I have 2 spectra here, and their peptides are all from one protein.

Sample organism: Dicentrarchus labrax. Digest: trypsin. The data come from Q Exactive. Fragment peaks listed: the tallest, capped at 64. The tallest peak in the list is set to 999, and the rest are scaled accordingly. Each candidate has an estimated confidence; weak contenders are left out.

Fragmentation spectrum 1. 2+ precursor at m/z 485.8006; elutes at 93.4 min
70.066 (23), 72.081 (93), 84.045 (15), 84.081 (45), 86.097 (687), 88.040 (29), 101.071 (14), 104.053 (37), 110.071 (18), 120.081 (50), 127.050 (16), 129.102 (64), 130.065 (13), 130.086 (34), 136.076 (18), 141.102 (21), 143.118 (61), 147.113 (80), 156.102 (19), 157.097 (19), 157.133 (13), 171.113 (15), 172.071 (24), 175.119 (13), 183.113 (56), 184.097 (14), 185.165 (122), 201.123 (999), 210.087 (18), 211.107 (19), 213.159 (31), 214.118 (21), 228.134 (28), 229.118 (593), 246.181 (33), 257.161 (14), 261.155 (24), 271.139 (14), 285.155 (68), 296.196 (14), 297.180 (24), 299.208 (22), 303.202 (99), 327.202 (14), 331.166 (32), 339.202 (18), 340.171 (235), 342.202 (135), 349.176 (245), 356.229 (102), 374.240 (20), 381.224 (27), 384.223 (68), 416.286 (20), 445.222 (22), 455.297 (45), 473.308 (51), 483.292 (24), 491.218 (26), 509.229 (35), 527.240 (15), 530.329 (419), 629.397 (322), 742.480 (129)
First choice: DLLVGGLGVK
Match probability: 0.99
Lower-ranked matches: n/a
Explained peaks: 72.081 (immonium V) | 84.081 (immonium K-17) | 86.097 (immonium L/I) | 88.040 (a1) | 129.102 (y1-18) | 130.086 (y1-17) | 143.118 (int. GL-28) | 147.113 (y1) | 157.097 (int. VG) | 171.113 (int. GL) | 185.165 (int. LV-28) | 201.123 (a2) | 211.107 (b2-18) | 213.159 (int. LV) | 214.118 (int. VGG) | 228.134 (int. GGL) | 229.118 (b2) | 246.181 (y2) | 285.155 (int. GGLG) | 303.202 (y3) | 327.202 (int. LVGG) | 342.202 (b3) | 416.286 (y4) | 473.308 (y5) | 530.329 (y6) | 629.397 (y7) | 742.480 (y8)

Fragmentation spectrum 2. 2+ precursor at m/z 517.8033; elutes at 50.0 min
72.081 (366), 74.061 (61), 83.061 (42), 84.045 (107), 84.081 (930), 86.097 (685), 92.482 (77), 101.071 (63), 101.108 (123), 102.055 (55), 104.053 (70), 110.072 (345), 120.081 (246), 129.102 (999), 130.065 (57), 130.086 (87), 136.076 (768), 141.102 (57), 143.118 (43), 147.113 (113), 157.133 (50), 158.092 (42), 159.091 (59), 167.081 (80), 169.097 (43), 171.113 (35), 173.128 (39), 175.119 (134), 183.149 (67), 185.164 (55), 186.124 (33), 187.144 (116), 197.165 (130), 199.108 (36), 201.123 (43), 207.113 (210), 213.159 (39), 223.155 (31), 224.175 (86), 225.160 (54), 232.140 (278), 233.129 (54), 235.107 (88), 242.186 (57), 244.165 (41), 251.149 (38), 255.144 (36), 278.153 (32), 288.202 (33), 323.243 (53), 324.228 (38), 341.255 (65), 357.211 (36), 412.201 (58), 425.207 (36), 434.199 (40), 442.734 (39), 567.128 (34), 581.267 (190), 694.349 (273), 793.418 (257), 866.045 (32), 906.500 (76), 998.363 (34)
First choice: KLVLFSDGR
Match probability: 0.99
Lower-ranked matches: n/a
Explained peaks: 72.081 (immonium V) | 84.081 (immonium K-17) | 86.097 (immonium L/I) | 101.108 (a1) | 120.081 (immonium F) | 158.092 (y1-17) | 175.119 (y1) | 224.175 (b2-18) | 225.160 (b2-17) | 232.140 (y2) | 242.186 (b2) | 323.243 (b3-18) | 324.228 (b3-17) | 341.255 (b3) | 434.199 (y4) | 581.267 (y5) | 694.349 (y6) | 793.418 (y7) | 906.500 (y8)

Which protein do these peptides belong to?
VWFA domain-containing protein (col6a1, A0A8P4GLQ6).

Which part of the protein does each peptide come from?
DLLVGGLGVK (739-748), KLVLFSDGR (920-928).

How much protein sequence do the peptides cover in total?
19 of 1009 amino acid residues (2%).